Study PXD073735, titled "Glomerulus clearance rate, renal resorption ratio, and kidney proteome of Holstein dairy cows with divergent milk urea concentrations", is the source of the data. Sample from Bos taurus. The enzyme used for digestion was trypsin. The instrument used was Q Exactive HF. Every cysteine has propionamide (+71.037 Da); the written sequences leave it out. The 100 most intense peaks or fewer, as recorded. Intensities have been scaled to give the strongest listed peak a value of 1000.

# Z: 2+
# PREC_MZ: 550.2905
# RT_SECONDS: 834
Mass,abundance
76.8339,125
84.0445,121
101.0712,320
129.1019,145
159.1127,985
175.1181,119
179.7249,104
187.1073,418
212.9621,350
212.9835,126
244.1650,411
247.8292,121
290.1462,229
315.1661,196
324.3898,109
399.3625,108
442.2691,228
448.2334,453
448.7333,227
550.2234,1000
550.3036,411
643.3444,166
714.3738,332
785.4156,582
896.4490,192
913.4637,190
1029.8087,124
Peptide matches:
* SVQAASNPTPK | 0.99
Chemical formula: C46H78N14O17; Bond coverage: 6 of 10; Protein: Cordon-bleu WH2 repeat protein like 1 (COBLL1, A0A3Q1NNE9); Organism: Bos taurus
Explained peaks: 159.1127 a2, 785.4156 y8, 448.2334 y9-H2O²⁺, 187.1073 b2, 244.1650 y2, 714.3738 y7, 101.0712 Imm-Q, 442.2691 y4, 448.7333 y9-H2O²⁺ M+1, 315.1661 b3, 896.4490 y9-NH3, 913.4637 y9, 643.3444 y6, 129.1019 y1-H2O, 84.0445 Imm-Q-NH3